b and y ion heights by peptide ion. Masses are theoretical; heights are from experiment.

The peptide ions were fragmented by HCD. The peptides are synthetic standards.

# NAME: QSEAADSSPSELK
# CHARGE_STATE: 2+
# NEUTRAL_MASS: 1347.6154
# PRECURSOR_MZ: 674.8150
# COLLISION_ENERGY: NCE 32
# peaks
(147.113,25) [y1]
(216.098,24) [b2]
(260.197,17) [y2]
(345.140,20) [b3]
(389.239,9) [y3]
(416.178,10) [b4]
(573.324,75) [y5]
(660.356,30) [y6]
(747.388,69) [y7]
(862.415,100) [y8]
(933.452,95) [y9]
(1004.490,58) [y10]
(1133.532,35) [y11]
(1220.564,22) [y12]

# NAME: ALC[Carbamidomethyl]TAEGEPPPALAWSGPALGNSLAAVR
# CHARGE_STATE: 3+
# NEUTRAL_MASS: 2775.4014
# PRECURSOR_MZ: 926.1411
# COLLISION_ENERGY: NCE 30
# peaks
(175.119,23) [y1]
(185.128,5) [b2]
(274.187,4) [y2]
(345.159,7) [b3]
(345.224,4) [y3]
(416.262,6) [y4]
(534.812,23) [y11 2+]
(563.322,5) [y12 2+]
(616.378,5) [y6]
(699.878,6) [y14 2+]
(703.308,5) [b7]
(730.421,8) [y7]
(787.442,100) [y8]
(832.351,26) [b8]
(900.526,25) [y9]
(924.510,24) [y19 2+]
(929.403,5) [b9]
(973.036,62) [y20 2+]
(1068.616,65) [y11]
(1125.637,56) [y12]
(1194.546,8) [b12]
(1212.670,50) [y13]
(1378.667,7) [b14]
(1398.749,20) [y14]
(1469.786,7) [y15]

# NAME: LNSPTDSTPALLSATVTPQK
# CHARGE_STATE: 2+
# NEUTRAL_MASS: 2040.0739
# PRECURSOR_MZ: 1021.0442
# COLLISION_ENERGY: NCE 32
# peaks
(147.113,1) [y1]
(228.134,13) [b2]
(275.171,3) [y2]
(315.166,9) [b3]
(372.224,43) [y3]
(473.272,24) [y4]
(572.340,5) [y5]
(613.361,2) [y12 2+]
(628.294,2) [b6]
(673.388,10) [y6]
(744.425,9) [y7]
(816.373,4) [b8]
(831.457,24) [y8]
(863.965,9) [y17 2+]
(907.481,3) [y18 2+]
(944.541,19) [y9]
(984.463,1) [b10]
(1057.625,10) [y10]
(1128.662,3) [y11]
(1225.715,100) [y12]
(1326.763,14) [y13]
(1413.795,12) [y14]
(1528.822,7) [y15]
(1629.869,5) [y16]
(1726.922,6) [y17]
(1813.954,2) [y18]

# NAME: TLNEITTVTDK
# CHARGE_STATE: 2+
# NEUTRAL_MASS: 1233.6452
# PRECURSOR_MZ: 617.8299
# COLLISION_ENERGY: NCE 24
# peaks
(147.113,1) [y1]
(215.139,44) [b2]
(262.140,3) [y2]
(329.182,9) [b3]
(363.187,10) [y3]
(389.221,1) [y7 2+]
(453.743,1) [y8 2+]
(458.225,16) [b4]
(462.256,4) [y4]
(510.764,14) [y9 2+]
(563.304,9) [y5]
(567.306,3) [y10 2+]
(571.309,6) [b5]
(664.351,47) [y6]
(672.356,1) [b6]
(777.435,33) [y7]
(872.472,1) [b8]
(906.478,22) [y8]
(973.520,1) [b9]
(1020.521,100) [y9]
(1133.605,1) [y10]

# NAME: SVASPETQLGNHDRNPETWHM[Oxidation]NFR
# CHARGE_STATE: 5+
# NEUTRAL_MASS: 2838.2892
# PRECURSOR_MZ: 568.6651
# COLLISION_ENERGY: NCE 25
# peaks
(175.119,2) [y1]
(187.108,100) [b2]
(258.145,21) [b3]
(345.177,12) [b4]
(360.666,5) [y5 2+]
(436.230,1) [y3]
(453.706,2) [y6 2+]
(501.902,3) [y11 3+]
(504.229,4) [y7 2+]
(540.244,3) [y12 3+]
(571.272,2) [b6]
(583.266,7) [y4]
(617.277,2) [y9 2+]
(623.945,3) [y14 3+]
(642.952,36) [y15 3+]
(680.647,23) [y16 3+]
(720.325,4) [y5]
(723.333,15) [y17 3+]
(752.349,2) [y11 2+]
(757.015,41) [y18 3+]
(800.030,15) [y19 3+]
(800.378,23) [b8]
(832.380,62) [y20 3+]
(861.391,2) [y21 3+]

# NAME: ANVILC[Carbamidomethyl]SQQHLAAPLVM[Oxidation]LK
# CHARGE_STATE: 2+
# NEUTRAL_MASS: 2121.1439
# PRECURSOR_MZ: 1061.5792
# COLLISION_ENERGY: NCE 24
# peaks
(147.113,42) [y1]
(260.197,11) [y2]
(285.156,34) [b3]
(398.240,33) [b4]
(407.232,43) [y3]
(511.324,13) [b5]
(716.438,100) [y6]
(787.475,45) [y7]
(858.512,39) [y8]
(862.963,28) [y15 2+]
(971.596,29) [y9]
(1014.504,14) [b9]
(1108.655,22) [y10]
(1151.563,31) [b10]
(1264.647,26) [b11]
(1335.684,37) [b12]
(1406.721,97) [b13]
(1451.804,12) [y13]
(1611.835,11) [y14]
(1715.926,14) [b16]

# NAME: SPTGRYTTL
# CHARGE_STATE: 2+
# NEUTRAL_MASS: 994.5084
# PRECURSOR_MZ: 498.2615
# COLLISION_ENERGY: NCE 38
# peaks
(132.102,17) [y1]
(185.092,20) [b2]
(233.150,14) [y2]
(286.140,2) [b3]
(331.666,1) [b6 2+]
(334.197,1) [y3]
(382.190,1) [b7 2+]
(454.745,7) [y8 2+]
(499.262,6) [b5]
(653.362,3) [y5]
(662.326,8) [b6]
(710.383,41) [y6]
(763.373,5) [b7]
(811.431,100) [y7]
(864.421,3) [b8]
(908.484,8) [y8]

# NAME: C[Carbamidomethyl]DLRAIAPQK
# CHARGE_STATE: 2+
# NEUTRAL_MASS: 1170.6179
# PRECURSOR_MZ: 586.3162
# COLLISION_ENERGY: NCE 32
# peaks
(147.113,26) [y1]
(275.171,4) [y2]
(276.065,2) [b2]
(365.189,4) [b6 2+]
(372.224,43) [y3]
(400.708,11) [b7 2+]
(443.261,11) [y4]
(448.787,41) [y8 2+]
(449.234,5) [b8 2+]
(616.287,7) [b5]
(627.382,2) [y6]
(729.371,22) [b6]
(800.408,100) [b7]
(1025.520,27) [b9]

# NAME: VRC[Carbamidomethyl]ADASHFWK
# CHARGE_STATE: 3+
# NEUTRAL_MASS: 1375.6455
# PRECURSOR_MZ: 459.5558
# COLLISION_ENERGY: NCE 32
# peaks
(147.113,39) [y1]
(244.126,6) [b4 2+]
(256.177,4) [b2]
(301.639,19) [b5 2+]
(309.163,25) [y4 2+]
(333.192,28) [y2]
(352.679,17) [y5 2+]
(388.198,22) [y6 2+]
(416.207,12) [b3]
(449.203,48) [b8 2+]
(480.261,31) [y3]
(487.245,13) [b4]
(522.738,17) [b9 2+]
(602.271,100) [b5]
(617.319,21) [y4]
(673.309,25) [b6]
(704.352,15) [y5]
(760.341,48) [b7]
(775.389,6) [y6]
(897.400,8) [b8]

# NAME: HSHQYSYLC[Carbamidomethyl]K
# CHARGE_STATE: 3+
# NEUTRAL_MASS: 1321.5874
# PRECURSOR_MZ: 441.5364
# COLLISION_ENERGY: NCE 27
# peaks
(147.113,19) [y1]
(181.582,14) [b3 2+]
(225.098,18) [b2]
(245.611,88) [b4 2+]
(292.149,1) [y4 2+]
(307.143,67) [y2]
(327.143,38) [b5 2+]
(335.665,3) [y5 2+]
(362.157,56) [b3]
(370.659,33) [b6 2+]
(417.197,4) [y6 2+]
(420.228,44) [y3]
(452.191,15) [b7 2+]
(481.226,3) [y7 2+]
(490.216,45) [b4]
(508.733,9) [b8 2+]
(583.291,45) [y4]
(588.748,1) [b9 2+]
(593.271,12) [y9 2+]
(653.279,5) [b5]
(670.323,100) [y5]
(740.311,8) [b6]
(833.386,41) [y6]
(903.374,13) [b7]
(961.445,5) [y7]
(1016.458,7) [b8]